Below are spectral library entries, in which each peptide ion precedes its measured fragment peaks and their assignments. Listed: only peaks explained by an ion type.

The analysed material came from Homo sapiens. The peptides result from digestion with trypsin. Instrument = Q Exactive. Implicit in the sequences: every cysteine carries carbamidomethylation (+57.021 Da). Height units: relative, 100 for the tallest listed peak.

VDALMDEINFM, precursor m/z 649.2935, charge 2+
102.056; 12% = immonium E
104.054; 11% = immonium M
120.081; 100% = immonium F
150.059; 18% = y1
258.146; 5% = a3
286.141; 25% = b3
297.126; 16% = y2
300.154; 9% = int DAL
358.162; 4% = int DEI
371.230; 3% = a4
376.118; 7% = int MDE
399.225; 6% = b4
431.195; 5% = int DALM
489.204; 5% = int LMDE
645.294; 4% = b6
774.328; 5% = b7
Estimated probability: 99%

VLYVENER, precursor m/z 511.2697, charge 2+
102.056; 3% = immonium E
136.076; 34% = immonium Y
185.162; 55% = a2
213.158; 23% = b2
235.145; 11% = int YV-28
263.137; 5% = int YV
376.224; 2% = b3
401.178; 4% = y3-17
418.205; 9% = y3
529.234; 3% = y4-18
547.247; 26% = y4
646.316; 38% = y5
792.355; 3% = y6-17
809.378; 100% = y6
922.458; 12% = y7
Estimated probability: 99%